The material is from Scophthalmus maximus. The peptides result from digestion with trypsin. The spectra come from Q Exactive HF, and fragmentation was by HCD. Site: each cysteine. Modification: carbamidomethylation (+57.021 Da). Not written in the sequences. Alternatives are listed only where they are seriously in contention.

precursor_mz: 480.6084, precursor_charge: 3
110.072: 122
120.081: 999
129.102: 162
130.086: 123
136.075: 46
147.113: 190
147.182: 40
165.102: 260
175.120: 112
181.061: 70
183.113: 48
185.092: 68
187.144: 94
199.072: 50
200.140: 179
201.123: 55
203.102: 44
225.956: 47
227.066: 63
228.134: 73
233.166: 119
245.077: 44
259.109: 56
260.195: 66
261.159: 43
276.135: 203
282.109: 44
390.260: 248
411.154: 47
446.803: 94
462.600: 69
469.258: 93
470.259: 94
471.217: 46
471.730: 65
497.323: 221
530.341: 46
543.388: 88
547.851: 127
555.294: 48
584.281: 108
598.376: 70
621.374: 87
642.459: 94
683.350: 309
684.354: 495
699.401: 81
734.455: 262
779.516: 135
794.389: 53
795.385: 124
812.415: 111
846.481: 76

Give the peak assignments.
y1 (147.113), y2 (260.195), y3²⁺ (187.144), y5 (543.388), y6 (642.459), y7 (779.516), y7²⁺ (390.260), y8²⁺ (446.803), y9²⁺ (497.323), y10²⁺ (547.851), y11²⁺ (598.376), b2 (245.077), y1-H2O (129.102), y1-NH3 (130.086), b2-H2O (227.066), immonium H (110.072)

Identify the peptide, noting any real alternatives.
EDTTTLHVLGLLK
Confidence: 99%

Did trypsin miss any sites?
Zero.

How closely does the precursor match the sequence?
Calculation gives m/z 480.6083, hence an error of +0.2 ppm.